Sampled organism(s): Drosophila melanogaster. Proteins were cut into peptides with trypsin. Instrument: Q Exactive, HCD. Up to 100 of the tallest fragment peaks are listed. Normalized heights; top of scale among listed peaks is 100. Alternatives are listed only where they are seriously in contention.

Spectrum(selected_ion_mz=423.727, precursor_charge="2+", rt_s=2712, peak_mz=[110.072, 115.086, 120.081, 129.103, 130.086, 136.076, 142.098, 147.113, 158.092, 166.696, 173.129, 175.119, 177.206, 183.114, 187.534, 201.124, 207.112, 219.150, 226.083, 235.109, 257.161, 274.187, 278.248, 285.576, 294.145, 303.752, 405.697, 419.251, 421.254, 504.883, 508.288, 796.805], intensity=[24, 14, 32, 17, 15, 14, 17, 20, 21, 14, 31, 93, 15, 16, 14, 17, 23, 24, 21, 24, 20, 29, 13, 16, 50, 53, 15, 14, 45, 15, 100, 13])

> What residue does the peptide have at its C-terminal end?
Arginine (R)

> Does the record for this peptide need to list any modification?
Yes. To be listed: cyclisation to pyroglutamate on the N-terminus.

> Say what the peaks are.
120.081 -> Imm-F; 158.092 -> y1-NH3; 173.129 -> internal-IS-CO; 175.119 -> y1; 183.114 -> internal-IS-H2O; 201.124 -> internal-IS; 207.112 -> internal-SF-CO; 226.083 -> b2; 235.109 -> internal-SF; 257.161 -> y2-NH3; 274.187 -> y2; 421.254 -> y3; 508.288 -> y4

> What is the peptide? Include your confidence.
[Gln->pyro-Glu]-QNISFVR
Confidence: 0.99

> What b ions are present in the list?
b2.

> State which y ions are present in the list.
y1, y2, y3 and y4.